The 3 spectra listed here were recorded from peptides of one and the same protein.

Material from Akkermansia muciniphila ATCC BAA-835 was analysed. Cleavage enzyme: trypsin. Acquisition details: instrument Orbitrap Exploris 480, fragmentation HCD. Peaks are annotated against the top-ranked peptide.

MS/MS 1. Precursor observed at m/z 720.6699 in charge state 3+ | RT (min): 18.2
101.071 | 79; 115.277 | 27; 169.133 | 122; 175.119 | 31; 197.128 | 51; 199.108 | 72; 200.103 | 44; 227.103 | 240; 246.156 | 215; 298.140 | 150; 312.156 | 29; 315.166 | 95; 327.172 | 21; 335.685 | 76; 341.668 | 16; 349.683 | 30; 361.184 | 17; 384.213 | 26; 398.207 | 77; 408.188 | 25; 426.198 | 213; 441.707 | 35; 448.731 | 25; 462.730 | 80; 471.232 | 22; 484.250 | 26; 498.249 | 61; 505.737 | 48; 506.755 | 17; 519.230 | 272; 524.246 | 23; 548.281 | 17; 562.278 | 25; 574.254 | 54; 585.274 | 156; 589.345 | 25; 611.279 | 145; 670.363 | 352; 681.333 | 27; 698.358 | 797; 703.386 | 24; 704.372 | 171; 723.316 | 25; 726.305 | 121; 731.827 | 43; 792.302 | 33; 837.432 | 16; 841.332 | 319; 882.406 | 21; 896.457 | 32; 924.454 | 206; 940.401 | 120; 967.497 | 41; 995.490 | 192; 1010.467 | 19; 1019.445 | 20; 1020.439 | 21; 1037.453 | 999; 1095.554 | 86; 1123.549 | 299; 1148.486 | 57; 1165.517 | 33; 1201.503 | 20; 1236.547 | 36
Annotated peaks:
| m/z | ion |
|---|---|
| 175.119 | y1 +R |
| 246.156 | y2 +A |
| 361.184 | y3 +D |
| 524.246 | y4 +Y |
| 611.279 | y5 +S |
| 726.305 | y6 +D |
| 841.332 | y7 +D |
| 940.401 | y8 +V |
| 1037.453 | y9 +P |
| 519.230 | y9++ |
| 1165.517 | y10 +Q |
| 1236.547 | y11 +A |
| 731.827 | y13++ +PE |
| 471.232 | b5 |
| 585.274 | b6 +N |
| 698.358 | b7 +I |
| 349.683 | b7++ |
| 398.207 | b8++ +P |
| 924.454 | b9 +E |
| 462.730 | b9++ |
| 995.490 | b10 +A |
| 498.249 | b10++ |
| 1123.549 | b11 +Q |
| 562.278 | b11++ |
| 1019.445 | y9-H2O |
| 1148.486 | y10-NH3 |
| 574.254 | y10-H2O++ |
| 723.316 | y13-NH3++ |
| 681.333 | b7-NH3 |
| 101.071 | a2 |
| 670.363 | a7 |
| 896.457 | a9 |
| 967.497 | a10 |
| 1095.554 | a11 |
| 169.133 | internal PV-CO |
| 197.128 | internal PV |
| 199.108 | internal PE-CO |
| 200.103 | internal AQ |
| 227.103 | internal PE |
| 298.140 | internal PEA |
| 312.156 | internal PVD |
| 426.198 | internal PEAQ |
| 1020.439 | y9-H2O M+1 |
Best match: AGRGENIPEAQPVDDSYDAR, probability 99%

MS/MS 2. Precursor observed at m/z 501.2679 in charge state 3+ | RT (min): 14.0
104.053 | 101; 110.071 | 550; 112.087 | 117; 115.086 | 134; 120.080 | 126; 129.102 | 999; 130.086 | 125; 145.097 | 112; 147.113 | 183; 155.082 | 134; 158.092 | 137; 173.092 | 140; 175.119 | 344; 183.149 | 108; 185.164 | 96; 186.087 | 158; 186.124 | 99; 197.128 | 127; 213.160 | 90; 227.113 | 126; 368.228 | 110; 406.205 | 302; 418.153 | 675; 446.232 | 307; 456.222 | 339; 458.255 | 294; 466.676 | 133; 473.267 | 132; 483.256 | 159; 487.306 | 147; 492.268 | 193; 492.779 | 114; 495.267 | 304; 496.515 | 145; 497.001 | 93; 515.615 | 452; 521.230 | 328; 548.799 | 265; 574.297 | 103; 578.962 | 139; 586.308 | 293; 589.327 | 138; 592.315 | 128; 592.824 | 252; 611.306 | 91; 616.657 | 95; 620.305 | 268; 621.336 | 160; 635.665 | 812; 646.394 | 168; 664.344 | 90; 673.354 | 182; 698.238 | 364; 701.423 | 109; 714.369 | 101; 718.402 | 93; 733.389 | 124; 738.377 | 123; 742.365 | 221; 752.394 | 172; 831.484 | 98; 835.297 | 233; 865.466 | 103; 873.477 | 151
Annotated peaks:
| m/z | ion |
|---|---|
| 175.119 | y1 +R |
| 406.205 | y4 +SSG |
| 521.230 | y5 +D |
| 620.305 | y6 +V |
| 733.389 | y7 +L |
| 458.255 | y12+++ |
| 548.799 | b9++ |
| 592.315 | b10++ +S |
| 664.344 | b12++ +SG |
| 158.092 | y1-NH3 |
| 752.394 | b6-NH3 |
| 865.466 | b7-NH3 |
| 495.267 | parent-H2O+++ |
| 104.053 | Imm-M |
| 112.087 | Imm-R-NH3 |
Best match: ERRPVMLVDSSGR, probability 99%

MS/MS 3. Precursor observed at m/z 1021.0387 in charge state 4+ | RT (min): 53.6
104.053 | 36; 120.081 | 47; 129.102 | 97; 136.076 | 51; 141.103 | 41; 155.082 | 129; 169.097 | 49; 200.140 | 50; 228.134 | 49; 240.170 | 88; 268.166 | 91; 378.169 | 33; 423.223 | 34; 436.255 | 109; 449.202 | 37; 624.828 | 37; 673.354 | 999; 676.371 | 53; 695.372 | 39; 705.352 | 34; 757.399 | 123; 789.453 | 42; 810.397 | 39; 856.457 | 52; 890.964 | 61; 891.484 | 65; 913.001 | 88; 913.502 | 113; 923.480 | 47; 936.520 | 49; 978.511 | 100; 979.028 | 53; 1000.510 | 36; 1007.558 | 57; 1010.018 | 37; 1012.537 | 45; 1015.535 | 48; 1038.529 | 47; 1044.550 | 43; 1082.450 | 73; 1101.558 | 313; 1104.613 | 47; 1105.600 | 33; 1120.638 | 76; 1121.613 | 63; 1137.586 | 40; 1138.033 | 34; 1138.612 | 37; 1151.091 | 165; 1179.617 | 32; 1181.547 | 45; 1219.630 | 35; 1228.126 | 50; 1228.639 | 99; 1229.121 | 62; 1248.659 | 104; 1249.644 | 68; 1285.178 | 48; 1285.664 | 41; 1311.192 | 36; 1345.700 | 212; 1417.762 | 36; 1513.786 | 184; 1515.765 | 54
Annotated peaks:
| m/z | ion |
|---|---|
| 695.372 | y6 |
| 810.397 | y7 +D |
| 923.480 | y8 +L |
| 1038.529 | y9 +D |
| 1248.659 | y11 +PI |
| 624.828 | y11++ |
| 1345.700 | y12 +P |
| 673.354 | y12++ |
| 1513.786 | y14 +PA |
| 757.399 | y14++ |
| 890.964 | y17++ +PGL |
| 378.169 | b3 +VYD |
| 449.202 | b4 +A |
| 676.371 | b6 +KV |
| 789.453 | b7 +L |
| 936.520 | b8 +F |
| 1007.558 | b9 +A |
| 1120.638 | b10 +L |
| 856.457 | b15++ |
| 913.001 | b16++ +L |
| 978.511 | b17++ +M |
| 1101.558 | b19++ +MD |
| 1151.091 | b20++ +V |
| 1228.126 | b22++ +PG |
| 129.102 | y1-H2O |
| 200.140 | y2-H2O |
| 1219.630 | b22-NH3++ |
| 141.103 | internal PA-CO |
| 155.082 | internal PG |
| 169.097 | internal PA |
| 228.134 | internal VQ |
| 268.166 | internal PGL |
| 423.223 | internal PPID |
| 436.255 | internal PGLPA |
| 705.352 | internal PEHDLL |
| 104.053 | Imm-M |
| 120.081 | Imm-F |
| 136.076 | Imm-Y |
| 913.502 | b16++ M+1 |
Best match: VYDAKVLFALPEHDLLMMDVPGLPAPPIDLDSYVQAK, probability 99%

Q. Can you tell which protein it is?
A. PDZ/DHR/GLGF domain protein (Amuc_0175, B2ULX5).

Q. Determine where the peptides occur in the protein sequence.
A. ERRPVMLVDSSGR (91-103), VYDAKVLFALPEHDLLMMDVPGLPAPPIDLDSYVQAK (104-140), AGRGENIPEAQPVDDSYDAR (348-367).

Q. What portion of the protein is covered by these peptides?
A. Sequence coverage is 18% (70 of 390 residues).